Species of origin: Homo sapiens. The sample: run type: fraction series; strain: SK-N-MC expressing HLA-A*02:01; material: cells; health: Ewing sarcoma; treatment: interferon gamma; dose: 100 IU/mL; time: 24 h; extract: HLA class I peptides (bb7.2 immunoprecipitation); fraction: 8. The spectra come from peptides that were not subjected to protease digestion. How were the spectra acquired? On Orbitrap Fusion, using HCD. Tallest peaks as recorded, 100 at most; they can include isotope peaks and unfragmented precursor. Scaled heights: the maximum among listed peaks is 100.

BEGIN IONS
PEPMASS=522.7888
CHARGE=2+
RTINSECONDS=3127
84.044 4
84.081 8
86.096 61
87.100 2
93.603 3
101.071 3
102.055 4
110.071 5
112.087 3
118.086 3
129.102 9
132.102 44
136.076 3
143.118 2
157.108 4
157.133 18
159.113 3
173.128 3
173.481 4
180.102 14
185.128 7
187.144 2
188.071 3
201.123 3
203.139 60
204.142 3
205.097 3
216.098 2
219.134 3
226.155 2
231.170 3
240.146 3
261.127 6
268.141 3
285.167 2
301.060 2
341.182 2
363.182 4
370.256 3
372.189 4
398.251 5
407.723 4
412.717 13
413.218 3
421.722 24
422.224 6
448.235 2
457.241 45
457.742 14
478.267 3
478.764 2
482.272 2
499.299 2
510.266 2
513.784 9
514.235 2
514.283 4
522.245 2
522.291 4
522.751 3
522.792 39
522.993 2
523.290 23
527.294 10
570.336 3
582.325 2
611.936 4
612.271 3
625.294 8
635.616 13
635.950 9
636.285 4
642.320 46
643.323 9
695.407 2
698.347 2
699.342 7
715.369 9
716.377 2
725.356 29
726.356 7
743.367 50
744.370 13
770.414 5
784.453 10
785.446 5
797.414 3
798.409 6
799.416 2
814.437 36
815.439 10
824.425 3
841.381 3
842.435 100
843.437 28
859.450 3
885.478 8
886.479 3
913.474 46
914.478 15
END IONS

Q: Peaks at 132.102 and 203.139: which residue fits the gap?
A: Spacing 71.037 -> alanine (A), residue mass 71.037.

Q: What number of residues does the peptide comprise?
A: The peptide has 9 residues.

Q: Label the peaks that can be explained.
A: y1 +L at 132.102, y2 +A at 203.139, b2 +RQ at 285.167, b3 +L at 398.251, b4 +E at 527.294, b5 +D at 642.320, b6 +T at 743.367, b6^2 at 372.189, b7 +V at 842.435, b7^2 at 421.722, b8 +A at 913.474, b8^2 at 457.241, y2-18 at 185.128, b2-17 at 268.141, b4-17 at 510.266, b5-17 at 625.294, b6-18 at 725.356, b6-18^2 at 363.182, b7-18 at 824.425, b7-18^2 at 412.717, b8-18^2 at 448.235, a3 at 370.256, a4 at 499.299, a6 at 715.369, a7 at 814.437, a8 at 885.478, precursor-18^2 at 513.784, precursor^2 at 522.792, int TV-28 at 173.128, int TV at 201.123, imm E-18 at 84.044, imm L/I at 86.096, imm Q at 101.071, imm E at 102.055, imm R-17 at 112.087, imm L/I iso1 at 87.100, y2 iso1 at 204.142, b7-18^2 iso1 at 413.218, b7^2 iso1 at 422.224, b8^2 iso1 at 457.742, precursor-18^2 iso1 at 514.283, precursor^2 iso1 at 523.290, b5 iso1 at 643.323, a6 iso1 at 716.377, b6-18 iso1 at 726.356, b6 iso1 at 744.370, a7 iso1 at 815.439, b7 iso1 at 843.437, a8 iso1 at 886.479, b8 iso1 at 914.478

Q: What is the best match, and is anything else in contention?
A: RQLEDTVAL (almost certain)